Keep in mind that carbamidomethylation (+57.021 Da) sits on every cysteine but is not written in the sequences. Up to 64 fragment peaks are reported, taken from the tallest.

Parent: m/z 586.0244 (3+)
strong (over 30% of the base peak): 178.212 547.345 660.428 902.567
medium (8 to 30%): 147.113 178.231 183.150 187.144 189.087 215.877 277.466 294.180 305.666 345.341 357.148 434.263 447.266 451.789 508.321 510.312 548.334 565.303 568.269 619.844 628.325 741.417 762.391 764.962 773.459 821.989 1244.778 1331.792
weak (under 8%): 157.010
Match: IPTISTQLK(gg)ILSTVK (very high)
PTMs: a diglycine remnant of ubiquitin on K9
Molecular formula: C79H142N20O24
Calculated monoisotopic mass: 1755.0506 Da
Error: +0.4 ppm
Matched intensity: 54%
Bonds covered: 10 of 14
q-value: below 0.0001
Organism: Homo sapiens
Precursor neutral mass: 1755.051 Da
Peak identities:
| m/z | ion |
|---|---|
| 147.113 | y1 |
| 434.263 | y4 |
| 547.345 | y5 |
| 660.428 | y6 |
| 902.567 | y7 |
| 451.789 | y7²⁺ |
| 508.321 | y8²⁺ |
| 1244.778 | y10 |
| 1331.792 | y11 |
| 773.459 | y13²⁺ |
| 821.989 | y14²⁺ |
| 741.417 | b7 |
| 764.962 | y13-NH3²⁺ |
| 294.180 | b3-H2O |
| 183.150 | a2 |
| 189.087 | internal-ST |

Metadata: The sample comes from Homo sapiens. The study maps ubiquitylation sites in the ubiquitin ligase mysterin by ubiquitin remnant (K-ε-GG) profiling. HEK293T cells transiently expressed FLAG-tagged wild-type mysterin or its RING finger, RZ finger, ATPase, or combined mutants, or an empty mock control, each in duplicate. Conditions of this sample: strain: HEK293T; material: cells; genotype: mysterin ATPase mutant (K2426A/K2775A) overexpression; extract: K-ε-GG ubiquitin remnant peptide enrichment. Enzymatic digestion was performed using trypsin. Instrument: Orbitrap Fusion Lumos; fragmentation: HCD.